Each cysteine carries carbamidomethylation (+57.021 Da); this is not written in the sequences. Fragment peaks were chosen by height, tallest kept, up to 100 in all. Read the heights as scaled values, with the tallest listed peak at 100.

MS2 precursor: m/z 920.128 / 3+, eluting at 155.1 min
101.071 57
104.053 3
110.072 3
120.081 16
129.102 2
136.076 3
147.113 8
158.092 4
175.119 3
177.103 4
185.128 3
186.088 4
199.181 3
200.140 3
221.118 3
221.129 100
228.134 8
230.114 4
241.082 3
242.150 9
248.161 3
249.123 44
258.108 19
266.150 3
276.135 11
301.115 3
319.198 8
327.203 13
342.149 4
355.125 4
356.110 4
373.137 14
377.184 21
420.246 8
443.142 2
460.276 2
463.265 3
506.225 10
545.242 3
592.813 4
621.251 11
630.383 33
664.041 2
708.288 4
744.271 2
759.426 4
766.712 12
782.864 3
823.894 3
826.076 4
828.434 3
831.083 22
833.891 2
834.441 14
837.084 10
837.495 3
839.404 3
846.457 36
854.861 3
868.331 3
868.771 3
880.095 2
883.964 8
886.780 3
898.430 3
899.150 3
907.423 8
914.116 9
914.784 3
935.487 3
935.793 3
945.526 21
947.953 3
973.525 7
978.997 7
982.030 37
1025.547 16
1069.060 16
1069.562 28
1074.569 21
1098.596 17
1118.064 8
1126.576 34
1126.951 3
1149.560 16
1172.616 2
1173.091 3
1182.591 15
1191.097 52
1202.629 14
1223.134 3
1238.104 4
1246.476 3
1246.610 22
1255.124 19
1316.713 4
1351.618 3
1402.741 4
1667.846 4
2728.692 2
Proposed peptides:
1) TFQEDSSPVVHQSLQEVSEPLTATK selected as M+1 (fairly high)
Mods: none
Formula: C119H189N31O44
Intensity explained: 76%
Order not fixed by the main ion series: T1-F2, P8-V9, H11-Q12, S13-L14, P20-L21
Interpreted peaks:
  147.113 y1
  248.161 y2
  319.198 y3
  420.246 y4
  630.383 y6
  759.426 y7
  846.457 y8
  945.526 y9
  1074.569 y10
  1202.629 y11
  1402.741 y13
  834.441 y15++
  883.964 y16++
  982.030 y18++
  1025.547 y19++
  1069.060 y20++
  1126.576 y21++
  1191.097 y22++
  1255.124 y23++
  837.084 y23+++
  249.123 b2
  377.184 b3
  506.225 b4
  621.251 b5
  708.288 b6
  129.102 y1-H2O
  592.813 y11-H2O++
  973.525 y18-NH3++
  1118.064 y21-NH3++
  1182.591 y22-NH3++
  833.891 b15-NH3++
  947.953 b17-NH3++
  1246.610 b23-H2O++
  221.129 a2
  914.116 precursor-NH3+++
  230.114 int. QE-CO
  242.150 int. LQ
  258.108 int. QE
  276.135 int. FQ
  355.125 int. QED-H2O
  373.137 int. QED
  101.071 Imm-Q
  110.072 Imm-H
  120.081 Imm-F
  1069.562 y20++ M+1

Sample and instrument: Species sampled: Homo sapiens. Sample conditions: material: cells; strain: 143B.TK- and its rho0 derivative (mixed); method: SILAC labelling, Q Exactive; silac mix: rho0 cells versus parental 143B.TK- cells. Proteolytic enzyme: trypsin. Ion dissociation was performed by HCD.